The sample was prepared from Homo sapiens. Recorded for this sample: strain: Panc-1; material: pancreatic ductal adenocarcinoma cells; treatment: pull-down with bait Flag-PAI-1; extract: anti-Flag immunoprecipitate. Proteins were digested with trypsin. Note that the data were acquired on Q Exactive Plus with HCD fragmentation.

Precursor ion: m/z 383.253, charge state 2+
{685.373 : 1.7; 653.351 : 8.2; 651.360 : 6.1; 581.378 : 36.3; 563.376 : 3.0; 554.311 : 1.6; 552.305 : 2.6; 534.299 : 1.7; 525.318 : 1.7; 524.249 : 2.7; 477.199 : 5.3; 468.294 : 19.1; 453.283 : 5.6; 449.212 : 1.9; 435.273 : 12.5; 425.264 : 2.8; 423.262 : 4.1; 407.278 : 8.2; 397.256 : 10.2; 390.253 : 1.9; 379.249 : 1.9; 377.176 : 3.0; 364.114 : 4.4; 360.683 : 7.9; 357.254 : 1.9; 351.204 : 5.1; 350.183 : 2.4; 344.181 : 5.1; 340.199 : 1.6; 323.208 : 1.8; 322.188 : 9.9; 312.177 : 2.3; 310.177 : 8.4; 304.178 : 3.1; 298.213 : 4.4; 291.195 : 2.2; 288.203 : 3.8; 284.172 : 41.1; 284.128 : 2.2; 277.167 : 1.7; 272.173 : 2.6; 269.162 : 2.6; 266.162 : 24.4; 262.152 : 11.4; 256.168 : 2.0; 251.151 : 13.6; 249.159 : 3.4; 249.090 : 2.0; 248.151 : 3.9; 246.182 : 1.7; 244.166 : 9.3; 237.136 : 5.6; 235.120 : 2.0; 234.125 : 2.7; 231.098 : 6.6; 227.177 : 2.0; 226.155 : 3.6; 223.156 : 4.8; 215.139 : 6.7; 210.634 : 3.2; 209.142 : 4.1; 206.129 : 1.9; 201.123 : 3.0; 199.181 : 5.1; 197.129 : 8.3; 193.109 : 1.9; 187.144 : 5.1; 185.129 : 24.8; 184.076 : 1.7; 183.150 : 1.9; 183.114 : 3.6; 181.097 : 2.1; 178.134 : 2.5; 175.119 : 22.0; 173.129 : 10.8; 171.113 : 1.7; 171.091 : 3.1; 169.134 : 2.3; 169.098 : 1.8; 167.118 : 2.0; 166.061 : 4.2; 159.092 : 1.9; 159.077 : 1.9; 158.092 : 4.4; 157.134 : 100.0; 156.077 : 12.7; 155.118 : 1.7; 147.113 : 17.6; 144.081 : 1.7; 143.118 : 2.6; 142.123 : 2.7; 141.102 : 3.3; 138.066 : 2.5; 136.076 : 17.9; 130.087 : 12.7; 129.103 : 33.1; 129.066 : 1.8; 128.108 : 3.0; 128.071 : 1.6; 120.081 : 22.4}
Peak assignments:
147.113	y1
284.172	y2
397.256	y3
468.294	y4
581.378	y5
291.195	y5^2
185.129	b2
298.213	b3
129.103	y1-18
130.087	y1-17
266.162	y2-18
379.249	y3-18
167.118	b2-18
157.134	a2
322.188	int AIH
435.273	int LAIH
Peptide candidates:
1) AILAIHK (prob. 95%)
PTMs: none
Molecular formula: C36H64N10O8
Monoisotopic mass: 764.4909 Da
Precursor neutral mass: 764.491 Da
Peptide ends: one end was not made by the enzyme